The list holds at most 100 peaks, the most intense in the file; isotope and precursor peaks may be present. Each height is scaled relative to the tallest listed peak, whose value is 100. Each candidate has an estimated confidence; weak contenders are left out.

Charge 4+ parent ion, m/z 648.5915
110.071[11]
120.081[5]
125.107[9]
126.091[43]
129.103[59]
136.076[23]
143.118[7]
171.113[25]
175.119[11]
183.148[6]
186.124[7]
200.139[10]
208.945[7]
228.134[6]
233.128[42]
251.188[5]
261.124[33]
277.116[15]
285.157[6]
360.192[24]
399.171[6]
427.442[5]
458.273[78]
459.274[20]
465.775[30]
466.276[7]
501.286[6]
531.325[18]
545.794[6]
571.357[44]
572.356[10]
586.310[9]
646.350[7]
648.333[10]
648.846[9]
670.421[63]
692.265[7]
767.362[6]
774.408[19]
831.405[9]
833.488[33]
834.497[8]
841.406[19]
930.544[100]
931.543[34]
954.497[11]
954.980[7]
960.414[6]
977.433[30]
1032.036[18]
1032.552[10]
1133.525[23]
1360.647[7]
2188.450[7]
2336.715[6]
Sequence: (+42.01)-KMNLGVGAYRDDNGKPYVLPSVR (very weak, 35%)
Precursor neutral mass: 2590.337 Da
Fragment annotation:
930.544 → y8
458.273 → y4
670.421 → y6
571.357 → y5
233.128 → PY-CO internal
931.543 → y8 isotope
261.124 → PY internal
833.488 → y7
465.775 → y8++
171.113 → b1
360.192 → PYV internal
136.076 → Y immonium
459.274 → y4 isotope
1032.036 → y19++
175.119 → y1
200.139 → NL-CO internal
572.356 → y5 isotope
831.405 → b15++
586.310 → b5
834.497 → y7 isotope
143.118 → a1
466.276 → y8++ isotope
186.124 → GK internal
228.134 → NL internal
285.157 → NLG internal
399.171 → b3-NH3
767.362 → b14++

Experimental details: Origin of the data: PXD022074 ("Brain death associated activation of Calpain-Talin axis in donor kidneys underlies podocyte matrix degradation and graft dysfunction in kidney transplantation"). Origin (species): Homo sapiens. Recorded for this sample: run type: fraction series; material: kidney cortex biopsy, pooled; fraction: gel slice 15. Digested with trypsin. Instrument used: Q Exactive HF.